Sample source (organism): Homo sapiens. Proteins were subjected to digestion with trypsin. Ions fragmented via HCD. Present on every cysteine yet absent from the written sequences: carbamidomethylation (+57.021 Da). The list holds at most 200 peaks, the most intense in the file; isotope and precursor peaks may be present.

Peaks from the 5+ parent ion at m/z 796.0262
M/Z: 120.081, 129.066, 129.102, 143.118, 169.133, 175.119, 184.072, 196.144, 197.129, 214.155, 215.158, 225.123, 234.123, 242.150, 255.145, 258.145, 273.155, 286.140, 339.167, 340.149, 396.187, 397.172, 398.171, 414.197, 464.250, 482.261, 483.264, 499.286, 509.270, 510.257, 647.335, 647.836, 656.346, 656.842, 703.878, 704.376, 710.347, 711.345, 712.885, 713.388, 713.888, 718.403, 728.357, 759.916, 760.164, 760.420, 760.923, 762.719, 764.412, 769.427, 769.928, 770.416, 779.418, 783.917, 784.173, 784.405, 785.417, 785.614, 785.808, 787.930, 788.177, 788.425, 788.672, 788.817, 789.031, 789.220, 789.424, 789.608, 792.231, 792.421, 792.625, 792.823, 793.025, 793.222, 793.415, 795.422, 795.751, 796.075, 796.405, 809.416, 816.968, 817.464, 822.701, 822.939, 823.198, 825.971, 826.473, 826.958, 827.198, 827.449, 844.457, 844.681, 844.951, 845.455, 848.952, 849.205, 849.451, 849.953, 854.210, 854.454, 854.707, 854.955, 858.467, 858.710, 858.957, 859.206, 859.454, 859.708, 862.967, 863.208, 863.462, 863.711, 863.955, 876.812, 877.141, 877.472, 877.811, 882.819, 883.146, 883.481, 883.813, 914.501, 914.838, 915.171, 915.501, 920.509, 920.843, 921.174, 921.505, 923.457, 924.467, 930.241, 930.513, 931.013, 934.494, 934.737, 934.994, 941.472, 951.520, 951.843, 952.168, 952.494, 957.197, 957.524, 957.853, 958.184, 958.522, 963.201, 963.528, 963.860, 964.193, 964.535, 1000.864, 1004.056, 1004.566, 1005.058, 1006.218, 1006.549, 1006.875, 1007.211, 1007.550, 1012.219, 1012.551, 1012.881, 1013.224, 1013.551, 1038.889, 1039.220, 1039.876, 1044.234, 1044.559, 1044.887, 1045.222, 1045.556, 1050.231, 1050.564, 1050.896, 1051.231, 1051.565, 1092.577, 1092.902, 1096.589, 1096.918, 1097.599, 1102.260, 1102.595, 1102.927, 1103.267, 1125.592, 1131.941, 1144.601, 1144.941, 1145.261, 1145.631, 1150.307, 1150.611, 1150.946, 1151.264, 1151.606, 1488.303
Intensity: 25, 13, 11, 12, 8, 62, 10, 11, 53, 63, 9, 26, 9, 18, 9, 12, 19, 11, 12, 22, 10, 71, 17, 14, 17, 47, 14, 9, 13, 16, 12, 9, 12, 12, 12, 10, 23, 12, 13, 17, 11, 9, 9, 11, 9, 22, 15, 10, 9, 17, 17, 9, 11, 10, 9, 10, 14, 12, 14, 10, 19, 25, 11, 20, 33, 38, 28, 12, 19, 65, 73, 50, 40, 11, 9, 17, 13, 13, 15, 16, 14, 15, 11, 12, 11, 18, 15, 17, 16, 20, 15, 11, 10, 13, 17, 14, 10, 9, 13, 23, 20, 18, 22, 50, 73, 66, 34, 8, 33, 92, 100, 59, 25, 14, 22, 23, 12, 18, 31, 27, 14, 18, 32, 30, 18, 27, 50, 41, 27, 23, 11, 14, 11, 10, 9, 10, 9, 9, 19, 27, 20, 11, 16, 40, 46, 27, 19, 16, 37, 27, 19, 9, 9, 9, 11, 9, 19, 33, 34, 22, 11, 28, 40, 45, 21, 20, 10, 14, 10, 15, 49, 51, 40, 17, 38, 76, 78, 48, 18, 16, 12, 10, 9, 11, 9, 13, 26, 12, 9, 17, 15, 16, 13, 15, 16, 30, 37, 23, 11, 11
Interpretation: QIDGIGSGVNFQLNNQHKFNILILYSTTRKERDR at M+1, probable, 85%
Modifications: none
Share of listed intensity explained: 42%
Cleavages seen: 16 of 33
Protein: F-box only protein 4 (FBXO4, Q9UKT5)
Position in protein: 213-246
Organism: Homo sapiens
Observed mass: 3975.095 Da (M+1 peak)
Order taken from the database: Q1-I2, D3-G4, I5-S7, N14-Q16, K18-I21, Y25-D33
Fragment annotation: y(1) +R = 175.119 | y(10)²⁺ = 656.346 | y(11)²⁺ +L = 712.885 | y(12)²⁺ +I = 769.427 | y(13)²⁺ +L = 825.971 | y(17)³⁺ = 718.403 | y(18)²⁺ +H = 1145.631 | y(21)³⁺ +NNQ = 882.819 | y(22)³⁺ +L = 920.509 | y(23)³⁺ +Q = 963.201 | y(24)³⁺ +F = 1012.219 | y(25)³⁺ +N = 1050.231 | y(27)³⁺ +GV = 1102.260 | b(2) +QI = 242.150 | b(4) +DG = 414.197 | b(8) = 728.357 | b(10) +VN = 941.472 | y(8)-NH3 = 1044.559 | y(10)-H2O²⁺ = 647.335 | y(11)-H2O²⁺ = 703.878 | y(12)-H2O²⁺ = 760.420 | y(13)-H2O²⁺ = 816.968 | y(16)-H2O²⁺ = 1004.056 | b(2)-NH3 = 225.123 | b(3)-H2O = 339.167 | b(3)-NH3 = 340.149 | b(4)-H2O = 396.187 | b(4)-NH3 = 397.172 | b(5)-H2O = 509.270 | b(5)-NH3 = 510.257 | b(8)-H2O = 710.347 | b(9)-H2O = 809.416 | b(10)-H2O = 923.457 | a(2) = 214.155 | parent-H2O⁵⁺ = 792.231 | parent-NH3⁵⁺ = 792.421 | int. IGS = 258.145 | int. IDG = 286.140 | imm(F) = 120.081 | a(2) isotope = 215.158 | y(10)-H2O²⁺ isotope = 647.836 | y(10)²⁺ isotope = 656.842 | y(11)-H2O²⁺ isotope = 704.376 | b(8)-H2O isotope = 711.345 | y(11)²⁺ isotope = 713.388 | y(11)²⁺ 2nd isotope = 713.888 | y(12)-H2O²⁺ isotope = 760.923 | y(12)²⁺ isotope = 769.928 | parent-NH3⁵⁺ isotope = 792.625 | parent-NH3⁵⁺ 2nd isotope = 792.823 | parent-NH3⁵⁺ 3rd isotope = 793.025 | y(13)-H2O²⁺ isotope = 817.464 | y(13)²⁺ isotope = 826.473 | y(21)³⁺ isotope = 883.146 | y(21)³⁺ 2nd isotope = 883.481 | y(21)³⁺ 3rd isotope = 883.813 | y(22)³⁺ isotope = 920.843 | y(22)³⁺ 2nd isotope = 921.174 | y(22)³⁺ 3rd isotope = 921.505 | b(10)-H2O isotope = 924.467 | y(23)³⁺ isotope = 963.528 | y(23)³⁺ 2nd isotope = 963.860 | y(23)³⁺ 3rd isotope = 964.193 | y(16)-H2O²⁺ isotope = 1004.566 | y(24)³⁺ isotope = 1012.551 | y(24)³⁺ 2nd isotope = 1012.881 | y(24)³⁺ 3rd isotope = 1013.224 | y(8)-NH3 isotope = 1045.556 | y(25)³⁺ isotope = 1050.564 | y(25)³⁺ 2nd isotope = 1050.896 | y(25)³⁺ 3rd isotope = 1051.231 | y(27)³⁺ isotope = 1102.595 | y(27)³⁺ 2nd isotope = 1102.927 | y(27)³⁺ 3rd isotope = 1103.267